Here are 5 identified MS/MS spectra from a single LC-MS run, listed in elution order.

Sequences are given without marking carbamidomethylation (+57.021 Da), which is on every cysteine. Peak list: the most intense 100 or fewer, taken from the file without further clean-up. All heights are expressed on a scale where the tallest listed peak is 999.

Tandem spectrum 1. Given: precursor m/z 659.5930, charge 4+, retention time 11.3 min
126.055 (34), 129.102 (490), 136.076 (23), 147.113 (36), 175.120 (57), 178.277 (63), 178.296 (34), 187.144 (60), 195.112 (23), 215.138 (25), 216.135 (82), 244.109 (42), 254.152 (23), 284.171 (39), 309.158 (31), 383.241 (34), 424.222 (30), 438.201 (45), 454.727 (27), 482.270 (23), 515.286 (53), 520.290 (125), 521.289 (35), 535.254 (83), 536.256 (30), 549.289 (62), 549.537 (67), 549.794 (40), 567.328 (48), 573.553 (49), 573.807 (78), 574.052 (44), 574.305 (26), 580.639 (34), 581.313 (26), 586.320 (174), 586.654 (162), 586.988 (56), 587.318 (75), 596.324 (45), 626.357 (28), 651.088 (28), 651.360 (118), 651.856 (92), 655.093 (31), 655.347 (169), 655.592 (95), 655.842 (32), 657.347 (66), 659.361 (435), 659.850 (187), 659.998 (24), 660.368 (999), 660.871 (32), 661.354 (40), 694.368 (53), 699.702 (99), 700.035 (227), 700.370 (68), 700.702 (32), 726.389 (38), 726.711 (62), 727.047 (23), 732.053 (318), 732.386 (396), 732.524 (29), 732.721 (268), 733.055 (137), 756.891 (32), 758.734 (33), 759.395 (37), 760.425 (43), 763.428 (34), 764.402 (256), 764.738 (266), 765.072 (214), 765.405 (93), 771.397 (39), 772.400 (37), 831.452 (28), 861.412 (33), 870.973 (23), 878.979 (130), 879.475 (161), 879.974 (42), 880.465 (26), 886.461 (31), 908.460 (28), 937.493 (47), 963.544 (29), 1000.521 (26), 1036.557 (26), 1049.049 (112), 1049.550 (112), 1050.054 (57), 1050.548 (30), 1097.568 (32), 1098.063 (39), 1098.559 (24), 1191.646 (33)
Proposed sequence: ESKPPPQDPLRSPVAQHNHPTFR
Probability correct: 90%
Other contenders: none
Elemental formula: C116H179N37O34 | Intensity explained: 49% | Stretches of unproven order: E1-K3, P9-Q16, P20-F22
Annotation: 175.120 is y1; 424.222 is b4-H2O; 438.201 is int PPQD; 454.727 is y7++; 520.290 is y4; 521.289 is y4 isotope; 535.254 is int PPPQD; 536.256 is int PPPQD isotope; 573.553 is y20++++; 573.807 is y20++++ isotope; 574.052 is y20++++ 2nd isotope; 574.305 is y20++++ 3rd isotope; 586.320 is y15+++; 586.654 is y15+++ isotope; 586.988 is y15+++ 2nd isotope; 587.318 is y15+++ 3rd isotope; 655.093 is parent-H2O++++; 655.347 is parent-NH3++++; 655.592 is parent-NH3++++ isotope; 655.842 is parent-NH3++++ 2nd isotope; 657.347 is y5; 699.702 is y18+++; 700.035 is y18+++ isotope; 700.370 is y18+++ 2nd isotope; 700.702 is y18+++ 3rd isotope; 732.053 is y19+++; 732.386 is y19+++ isotope; 732.721 is y19+++ 2nd isotope; 733.055 is y19+++ 3rd isotope; 764.402 is b7; 765.405 is b7 isotope; 771.397 is y6; 772.400 is y6 isotope; 861.412 is b8-H2O; 878.979 is y15++; 879.475 is y15++ isotope; 879.974 is y15++ 2nd isotope; 908.460 is y7; 1000.521 is y17++; 1049.049 is y18++; 1049.550 is y18++ isotope; 1050.054 is y18++ 2nd isotope; 1050.548 is y18++ 3rd isotope; 1097.568 is y19++; 1098.063 is y19++ isotope; 1098.559 is y19++ 2nd isotope

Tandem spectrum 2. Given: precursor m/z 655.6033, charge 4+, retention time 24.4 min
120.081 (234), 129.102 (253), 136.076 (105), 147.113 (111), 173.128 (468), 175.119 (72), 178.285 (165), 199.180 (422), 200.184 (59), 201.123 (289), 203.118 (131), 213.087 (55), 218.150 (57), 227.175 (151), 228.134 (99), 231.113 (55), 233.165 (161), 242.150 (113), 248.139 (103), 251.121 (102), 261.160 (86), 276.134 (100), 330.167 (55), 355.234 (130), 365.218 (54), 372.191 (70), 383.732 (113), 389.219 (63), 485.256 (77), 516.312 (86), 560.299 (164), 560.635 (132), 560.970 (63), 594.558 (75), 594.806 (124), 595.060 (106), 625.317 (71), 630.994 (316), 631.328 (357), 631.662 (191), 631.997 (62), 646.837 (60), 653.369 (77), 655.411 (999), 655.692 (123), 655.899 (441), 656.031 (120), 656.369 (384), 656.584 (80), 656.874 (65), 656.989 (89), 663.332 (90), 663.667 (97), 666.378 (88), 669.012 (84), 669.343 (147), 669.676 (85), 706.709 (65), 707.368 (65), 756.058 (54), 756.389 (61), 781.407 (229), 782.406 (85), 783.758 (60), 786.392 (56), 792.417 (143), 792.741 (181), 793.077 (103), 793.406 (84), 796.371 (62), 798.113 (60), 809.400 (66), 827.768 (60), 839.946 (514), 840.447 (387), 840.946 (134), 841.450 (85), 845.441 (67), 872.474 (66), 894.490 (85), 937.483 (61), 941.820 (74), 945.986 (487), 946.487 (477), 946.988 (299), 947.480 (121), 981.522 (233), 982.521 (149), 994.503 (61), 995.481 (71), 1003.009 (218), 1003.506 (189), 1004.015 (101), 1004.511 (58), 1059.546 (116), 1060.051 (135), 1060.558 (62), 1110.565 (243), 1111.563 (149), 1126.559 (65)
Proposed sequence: LLQFLNPDPLRADGTSDLHQLQK
Probability correct: 99%
Other contenders: none
Elemental formula: C116H187N33O36 | Intensity explained: 45% | Stretches of unproven order: P7-D8, P9-D17, Q20-Q22
Annotation: 120.081 is imm(F); 129.102 is y1-H2O; 147.113 is y1; 199.180 is a2; 200.184 is a2 isotope; 227.175 is b2; 355.234 is b3; 383.732 is y6++; 389.219 is int LQF; 516.312 is y4; 560.299 is y15+++; 560.635 is y15+++ isotope; 560.970 is y15+++ 2nd isotope; 630.994 is y17+++; 631.328 is y17+++ isotope; 631.662 is y17+++ 2nd isotope; 631.997 is y17+++ 3rd isotope; 653.369 is y5; 669.012 is y18+++; 669.343 is y18+++ isotope; 669.676 is y18+++ 2nd isotope; 706.709 is y19+++; 839.946 is y15++; 840.447 is y15++ isotope; 840.946 is y15++ 2nd isotope; 841.450 is y15++ 3rd isotope; 937.483 is y17-NH3++; 945.986 is y17++; 946.487 is y17++ isotope; 946.988 is y17++ 2nd isotope; 994.503 is y18-NH3++; 1003.009 is y18++; 1003.506 is y18++ isotope; 1004.015 is y18++ 2nd isotope; 1004.511 is y18++ 3rd isotope; 1059.546 is y19++; 1060.051 is y19++ isotope; 1060.558 is y19++ 2nd isotope

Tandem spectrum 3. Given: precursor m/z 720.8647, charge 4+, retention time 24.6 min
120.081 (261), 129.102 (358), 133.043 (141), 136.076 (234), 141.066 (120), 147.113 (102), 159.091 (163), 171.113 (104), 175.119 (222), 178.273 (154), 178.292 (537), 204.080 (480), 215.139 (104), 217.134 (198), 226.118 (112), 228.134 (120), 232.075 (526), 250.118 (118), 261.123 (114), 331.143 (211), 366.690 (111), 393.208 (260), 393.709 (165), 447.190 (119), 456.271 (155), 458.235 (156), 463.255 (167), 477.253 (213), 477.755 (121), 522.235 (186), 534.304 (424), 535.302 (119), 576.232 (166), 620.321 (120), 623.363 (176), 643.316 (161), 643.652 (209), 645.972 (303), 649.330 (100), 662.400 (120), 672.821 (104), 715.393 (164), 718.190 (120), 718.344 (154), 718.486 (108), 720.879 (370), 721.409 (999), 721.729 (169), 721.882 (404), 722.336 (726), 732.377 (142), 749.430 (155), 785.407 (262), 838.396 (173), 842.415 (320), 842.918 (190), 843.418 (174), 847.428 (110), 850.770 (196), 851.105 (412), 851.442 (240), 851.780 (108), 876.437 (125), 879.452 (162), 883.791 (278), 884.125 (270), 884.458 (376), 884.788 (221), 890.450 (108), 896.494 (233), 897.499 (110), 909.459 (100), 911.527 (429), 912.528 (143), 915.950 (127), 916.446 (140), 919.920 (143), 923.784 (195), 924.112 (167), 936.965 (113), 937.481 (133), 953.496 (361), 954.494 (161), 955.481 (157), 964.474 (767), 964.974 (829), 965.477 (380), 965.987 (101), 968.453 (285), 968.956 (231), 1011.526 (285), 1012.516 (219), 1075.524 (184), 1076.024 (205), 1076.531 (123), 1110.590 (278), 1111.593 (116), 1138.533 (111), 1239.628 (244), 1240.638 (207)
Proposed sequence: CAVGLRQPAPFSDEIEVDFSKPYVR
Probability correct: 99%
Other contenders: none
Elemental formula: C129H198N34O39S | Intensity explained: 54% | Stretches of unproven order: C1-A2, G4-Q7, P8-A9, S12-I15, P22-V24
Annotation: 120.081 is imm(F); 133.043 is a1; 136.076 is imm(Y); 171.113 is int AV; 175.119 is y1; 204.080 is a2; 226.118 is int QP; 228.134 is int AVG; 232.075 is b2; 261.123 is int PY; 331.143 is b3; 393.208 is b7++; 393.709 is b7++ isotope; 447.190 is int PFSD; 477.253 is b9++; 477.755 is b9++ isotope; 534.304 is y4; 576.232 is int PFSDE; 620.321 is y10++; 643.316 is y16+++; 643.652 is y16+++ isotope; 662.400 is y5; 732.377 is y12-H2O++; 749.430 is y6; 785.407 is b7; 842.415 is y14++; 842.918 is y14++ isotope; 843.418 is y14++ 2nd isotope; 850.770 is y22+++; 851.105 is y22+++ isotope; 851.442 is y22+++ 2nd isotope; 851.780 is y22+++ 3rd isotope; 883.791 is y23+++; 884.125 is y23+++ isotope; 884.458 is y23+++ 2nd isotope; 884.788 is y23+++ 3rd isotope; 896.494 is y7; 897.499 is y7 isotope; 915.950 is y15++; 916.446 is y15++ isotope; 953.496 is b9; 954.494 is b9 isotope; 964.474 is y16++; 964.974 is y16++ isotope; 965.477 is y16++ 2nd isotope; 1011.526 is y8; 1110.590 is y9; 1111.593 is y9 isotope; 1239.628 is y10; 1240.638 is y10 isotope

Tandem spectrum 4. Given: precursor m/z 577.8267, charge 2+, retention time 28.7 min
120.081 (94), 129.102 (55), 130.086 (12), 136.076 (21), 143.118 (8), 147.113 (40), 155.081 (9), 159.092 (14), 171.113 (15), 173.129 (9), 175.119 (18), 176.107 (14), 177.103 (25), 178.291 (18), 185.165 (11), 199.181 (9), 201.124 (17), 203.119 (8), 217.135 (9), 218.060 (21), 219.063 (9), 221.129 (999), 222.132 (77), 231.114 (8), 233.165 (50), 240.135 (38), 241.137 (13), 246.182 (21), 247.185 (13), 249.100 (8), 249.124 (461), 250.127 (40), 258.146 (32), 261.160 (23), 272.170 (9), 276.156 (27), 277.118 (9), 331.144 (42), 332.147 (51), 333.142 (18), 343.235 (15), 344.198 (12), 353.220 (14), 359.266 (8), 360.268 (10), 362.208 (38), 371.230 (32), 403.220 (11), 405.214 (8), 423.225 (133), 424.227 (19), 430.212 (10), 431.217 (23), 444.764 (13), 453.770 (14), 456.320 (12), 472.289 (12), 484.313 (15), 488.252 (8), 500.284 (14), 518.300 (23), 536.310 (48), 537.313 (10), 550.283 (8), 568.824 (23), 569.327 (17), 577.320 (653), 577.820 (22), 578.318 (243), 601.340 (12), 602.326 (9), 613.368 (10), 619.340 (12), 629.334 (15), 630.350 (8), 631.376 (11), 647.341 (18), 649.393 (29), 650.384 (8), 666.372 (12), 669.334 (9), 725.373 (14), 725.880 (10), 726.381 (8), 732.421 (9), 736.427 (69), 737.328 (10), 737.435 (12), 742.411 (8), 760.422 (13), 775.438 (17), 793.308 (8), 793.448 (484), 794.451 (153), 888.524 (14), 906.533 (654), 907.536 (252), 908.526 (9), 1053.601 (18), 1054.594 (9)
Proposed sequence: TFLGSLIFEK
Probability correct: 99%
Other contenders: none
Elemental formula: C56H87N11O15 | Intensity explained: 71% | Stretches of unproven order: none
Annotation: 120.081 is imm(F); 129.102 is y1-H2O; 130.086 is y1-NH3; 143.118 is int LG-CO; 147.113 is y1; 171.113 is int LG; 173.129 is int SL-CO; 201.124 is int SL; 221.129 is a2; 222.132 is a2 isotope; 231.114 is b2-H2O; 233.165 is int FL-CO; 249.124 is b2; 250.127 is b2 isotope; 258.146 is y2-H2O; 261.160 is int FL; 276.156 is y2; 277.118 is int FE; 344.198 is b3-H2O; 362.208 is b3; 371.230 is int LGSL; 405.214 is y3-H2O; 423.225 is y3; 424.227 is y3 isotope; 444.764 is y8-H2O++; 453.770 is y8++; 488.252 is b5-H2O; 518.300 is y4-H2O; 536.310 is y4; 537.313 is y4 isotope; 568.824 is parent-H2O++; 569.327 is parent-H2O++ isotope; 601.340 is b6-H2O; 649.393 is y5; 736.427 is y6; 737.435 is y6 isotope; 775.438 is y7-H2O; 793.448 is y7; 794.451 is y7 isotope; 888.524 is y8-H2O; 906.533 is y8; 907.536 is y8 isotope; 1053.601 is y9

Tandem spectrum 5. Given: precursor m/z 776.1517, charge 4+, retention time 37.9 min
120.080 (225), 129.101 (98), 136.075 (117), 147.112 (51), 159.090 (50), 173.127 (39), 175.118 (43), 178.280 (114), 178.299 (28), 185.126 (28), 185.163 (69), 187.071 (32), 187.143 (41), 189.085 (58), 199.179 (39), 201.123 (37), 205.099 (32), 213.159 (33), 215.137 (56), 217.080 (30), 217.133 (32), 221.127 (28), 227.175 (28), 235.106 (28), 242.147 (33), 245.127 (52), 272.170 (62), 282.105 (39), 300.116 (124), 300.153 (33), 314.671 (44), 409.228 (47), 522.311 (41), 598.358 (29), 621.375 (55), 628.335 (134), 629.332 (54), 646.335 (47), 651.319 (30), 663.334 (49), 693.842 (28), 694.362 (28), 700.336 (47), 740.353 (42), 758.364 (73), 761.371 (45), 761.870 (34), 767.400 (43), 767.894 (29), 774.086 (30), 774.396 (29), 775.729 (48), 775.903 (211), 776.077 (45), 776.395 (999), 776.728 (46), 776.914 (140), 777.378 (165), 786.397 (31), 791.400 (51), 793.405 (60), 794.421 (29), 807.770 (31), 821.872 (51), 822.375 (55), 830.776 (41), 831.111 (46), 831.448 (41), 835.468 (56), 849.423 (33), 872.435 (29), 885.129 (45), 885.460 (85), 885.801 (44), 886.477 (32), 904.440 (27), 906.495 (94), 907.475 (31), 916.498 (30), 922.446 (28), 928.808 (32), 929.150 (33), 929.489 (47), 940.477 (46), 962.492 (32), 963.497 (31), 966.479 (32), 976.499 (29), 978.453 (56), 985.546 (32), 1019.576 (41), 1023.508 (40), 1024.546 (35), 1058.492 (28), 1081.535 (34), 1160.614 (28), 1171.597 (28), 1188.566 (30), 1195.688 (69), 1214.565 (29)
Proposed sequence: DTTMYAVSADSKGLDTVVDLLADVVLHPR
Probability correct: 90%
Other contenders: none
Elemental formula: C135H221N35O46S | Intensity explained: 23% | Stretches of unproven order: D1-T2, A6-V7, S8-K12, G13-L20, D23-V24
Annotation: 136.075 is imm(Y); 175.118 is y1; 189.085 is a2; 217.080 is b2; 272.170 is y2; 300.116 is b3-H2O; 300.153 is int LAD; 409.228 is y3; 522.311 is y4; 621.375 is y5; 774.086 is y22+++; 830.776 is y24+++; 831.111 is y24+++ isotope; 831.448 is y24+++ 2nd isotope; 835.468 is y7; 885.129 is y25+++; 885.460 is y25+++ isotope; 885.801 is y25+++ 2nd isotope; 906.495 is y8; 916.498 is y17++; 928.808 is y26+++; 929.150 is y26+++ isotope; 929.489 is y26+++ 2nd isotope; 962.492 is y27+++; 976.499 is b28+++; 1019.576 is y9; 1160.614 is y22++

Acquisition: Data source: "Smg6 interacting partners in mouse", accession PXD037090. The biological material was derived from Mus musculus. The sample: material: chromatoid body from testis; genotype: Smg6 germ-cell conditional knockout (Ngn3-Cre); extract: DDX4 immunoprecipitation (chromatoid body isolation). Digestion protease: trypsin. Note that the data were acquired on LTQ Orbitrap Elite with HCD fragmentation.